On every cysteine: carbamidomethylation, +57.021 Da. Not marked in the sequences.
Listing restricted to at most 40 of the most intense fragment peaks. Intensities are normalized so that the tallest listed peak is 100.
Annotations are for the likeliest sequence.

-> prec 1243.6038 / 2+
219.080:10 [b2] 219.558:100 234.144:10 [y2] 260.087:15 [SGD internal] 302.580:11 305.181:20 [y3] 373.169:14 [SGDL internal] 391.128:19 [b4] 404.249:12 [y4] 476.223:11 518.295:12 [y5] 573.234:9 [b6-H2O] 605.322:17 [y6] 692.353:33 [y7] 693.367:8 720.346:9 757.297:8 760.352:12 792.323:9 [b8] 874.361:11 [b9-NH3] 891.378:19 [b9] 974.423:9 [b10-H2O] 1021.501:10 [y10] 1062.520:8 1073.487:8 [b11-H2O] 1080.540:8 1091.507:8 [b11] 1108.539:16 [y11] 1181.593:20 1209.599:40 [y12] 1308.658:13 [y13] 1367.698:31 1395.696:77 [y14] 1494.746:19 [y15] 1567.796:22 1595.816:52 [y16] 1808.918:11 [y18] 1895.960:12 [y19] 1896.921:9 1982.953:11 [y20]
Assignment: MSGDLSSNVTVSVTSST[Formyl]ISSNVASK
Assignment confidence: 0.35
Runners-up: MSGDLSSNVTVSVTSS[Formyl]TISSNVASK (prob. 0.35); MSGDLSSNVTVSVTSSTIS[Formyl]SNVASK (prob. 0.10); MSGDLSSNVTVSVTS[Formyl]STISSNVASK (prob. 0.05)
Same sequence; the site is what is uncertain.
Species: Homo sapiens | Neutral mass: 2485.193 Da

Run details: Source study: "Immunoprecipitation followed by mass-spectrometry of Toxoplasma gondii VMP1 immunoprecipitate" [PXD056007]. The sample is from Toxoplasma gondii RH. Conditions of this sample: strain: RH TIR1; material: tachyzoites grown in human foreskin fibroblasts; genotype: parental (RHTIR1); treatment: no auxin (IAA); time: 48 h post-infection; extract: anti-HA immunoprecipitate. Proteolysis: trypsin. Instrument: Q Exactive HF (fragmentation by HCD).